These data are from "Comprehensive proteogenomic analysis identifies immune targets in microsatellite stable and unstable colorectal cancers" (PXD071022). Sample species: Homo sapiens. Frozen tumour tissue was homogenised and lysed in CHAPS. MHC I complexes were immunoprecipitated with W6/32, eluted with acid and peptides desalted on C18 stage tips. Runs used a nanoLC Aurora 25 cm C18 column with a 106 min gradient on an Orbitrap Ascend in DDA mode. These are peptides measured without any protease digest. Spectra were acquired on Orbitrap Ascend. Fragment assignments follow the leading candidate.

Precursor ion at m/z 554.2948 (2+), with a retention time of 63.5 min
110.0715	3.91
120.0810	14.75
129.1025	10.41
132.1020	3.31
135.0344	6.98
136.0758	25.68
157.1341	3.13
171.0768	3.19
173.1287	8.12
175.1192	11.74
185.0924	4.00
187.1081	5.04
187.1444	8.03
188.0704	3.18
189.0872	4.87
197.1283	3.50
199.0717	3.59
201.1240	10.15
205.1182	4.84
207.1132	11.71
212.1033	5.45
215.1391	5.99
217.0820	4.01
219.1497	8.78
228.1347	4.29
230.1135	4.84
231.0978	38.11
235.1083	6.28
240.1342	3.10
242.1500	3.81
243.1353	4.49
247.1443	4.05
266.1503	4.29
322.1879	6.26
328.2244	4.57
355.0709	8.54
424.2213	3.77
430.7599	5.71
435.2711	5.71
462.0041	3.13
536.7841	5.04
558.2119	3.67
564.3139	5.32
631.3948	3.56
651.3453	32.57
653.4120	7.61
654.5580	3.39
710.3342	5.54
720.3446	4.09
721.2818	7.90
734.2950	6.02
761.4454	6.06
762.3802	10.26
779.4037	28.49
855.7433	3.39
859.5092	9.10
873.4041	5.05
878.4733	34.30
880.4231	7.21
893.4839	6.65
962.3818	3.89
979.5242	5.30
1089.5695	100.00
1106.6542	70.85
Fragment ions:
  120.08 Imm-F
  175.12 y1
  212.10 b2-H2O
  230.11 b2
  322.19 y2
  435.27 y3
  564.31 y4
  651.35 y5
  762.38 y6-NH3
  779.40 y6
  878.47 y7
  979.52 y8
Assignment: QTVQSELFR (high, 99%)
Molecular formula: C48H78N14O16
Calculated mass: 1106.5720 Da
Error: +2.7 ppm
Explained intensity: 25%
Bond coverage: 8 of 8
Measured neutral mass: 1106.575 Da
Order not shown by the fragments: none